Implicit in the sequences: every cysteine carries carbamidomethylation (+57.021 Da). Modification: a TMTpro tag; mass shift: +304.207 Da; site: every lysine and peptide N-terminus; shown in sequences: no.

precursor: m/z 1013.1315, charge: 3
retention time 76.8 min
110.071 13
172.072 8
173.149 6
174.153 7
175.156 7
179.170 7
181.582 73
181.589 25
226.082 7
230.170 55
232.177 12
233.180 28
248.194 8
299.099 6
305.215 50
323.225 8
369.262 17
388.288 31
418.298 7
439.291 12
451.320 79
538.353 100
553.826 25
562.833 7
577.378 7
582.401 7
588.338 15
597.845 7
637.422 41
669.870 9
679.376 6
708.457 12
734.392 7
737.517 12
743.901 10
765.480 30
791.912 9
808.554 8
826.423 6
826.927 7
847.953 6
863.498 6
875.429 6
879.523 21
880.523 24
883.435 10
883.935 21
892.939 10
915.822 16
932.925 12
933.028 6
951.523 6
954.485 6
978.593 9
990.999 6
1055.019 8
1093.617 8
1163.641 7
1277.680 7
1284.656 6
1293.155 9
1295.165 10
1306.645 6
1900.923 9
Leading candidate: KAS[Phospho]NDS[Phospho]Y[Phospho]ENSDVNGAVSK
Assignment confidence: 0.45
Next best: KAS[Phospho]NDS[Phospho]YENS[Phospho]DVNGAVSK (0.30); KAS[Phospho]NDSY[Phospho]ENS[Phospho]DVNGAVSK (0.20)
The fragments leave the site open.
Fragment ions (top candidate): 305.22 -> cleaved tag, 369.26 -> b1++, 439.29 -> b3-H3PO4++, 451.32 -> y1, 538.35 -> y2, 553.83 -> b5-H3PO4++, 637.42 -> y3, 708.46 -> y4, 737.52 -> b1, 765.48 -> y5, 808.55 -> b2, 879.52 -> y6, 880.52 -> y6 isotope, 978.59 -> y7, 1093.62 -> y8

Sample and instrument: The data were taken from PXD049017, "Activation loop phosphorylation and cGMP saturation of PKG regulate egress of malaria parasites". Organism: Plasmodium falciparum 3D7. Sample conditions: strain: 3D7; material: schizonts; treatment: compound 2 for 2 h then washout for 15 min; extract: phosphopeptides (SMOAC TiO2 and Fe-NTA), high pH reversed-phase fraction; tmt mix: PKG-GFP control, pkg T695A and pkg T695E lines (rapamycin treated), 3 biological x 2 technical replicates; fraction: 4. Digestion was done with trypsin. Instrument used: Orbitrap Eclipse. Fragmentation used: HCD.